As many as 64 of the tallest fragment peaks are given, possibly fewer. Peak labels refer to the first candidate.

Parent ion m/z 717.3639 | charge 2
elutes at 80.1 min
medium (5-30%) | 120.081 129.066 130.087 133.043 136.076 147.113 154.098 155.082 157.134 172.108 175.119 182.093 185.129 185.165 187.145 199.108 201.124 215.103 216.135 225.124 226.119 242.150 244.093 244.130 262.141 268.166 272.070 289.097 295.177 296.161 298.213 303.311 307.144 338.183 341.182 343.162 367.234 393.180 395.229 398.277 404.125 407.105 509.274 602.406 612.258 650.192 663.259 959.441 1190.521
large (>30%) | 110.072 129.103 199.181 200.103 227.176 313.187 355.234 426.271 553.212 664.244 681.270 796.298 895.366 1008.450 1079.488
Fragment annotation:
  147.11 y1
  262.14 y2
  393.18 y3
  553.21 y4
  681.27 y5
  796.30 y6
  895.37 y7
  1008.45 y8
  1079.49 y9
  227.18 b2
  355.23 b3
  426.27 b4
  129.10 y1-18
  130.09 y1-17
  244.13 y2-18
  663.26 y5-18
  664.24 y5-17
  1190.52 y10-17
  199.18 a2
  398.28 a4
  157.13 internal AI-28
  172.11 internal QA-28
  185.13 internal AI
  200.10 internal QA
  215.10 internal VD
  242.15 internal LQ
  244.09 internal DQ
  289.10 internal QC(+57.02)
  313.19 internal LQA
  343.16 internal VDQ
  404.13 internal DQC(+57.02)
  407.11 internal C(+57.02)MD
  133.04 immonium C(cam)
ID: LLQAIVDQC(+57.02)MDK
How sure: very strong
PTMs: carbamidomethylation on C9
Monoisotopic mass: 1432.7054 Da
Error: +5.5 ppm
Bond coverage: 10 of 11
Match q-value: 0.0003
From protein: Serine palmitoyltransferase 1 (Sptlc1, O35704)
Stretches of unproven order: none

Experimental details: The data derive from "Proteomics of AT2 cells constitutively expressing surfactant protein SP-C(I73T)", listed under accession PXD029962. The sample comes from Mus musculus. Experimental condition: strain: C57BL/6J; material: isolated lung alveolar type 2 cells; genotype: Sftpc I73T knock-in (I73T/CreERT). The proteins had been digested by trypsin. MS2 spectra: HCD, acquired on Q Exactive HF.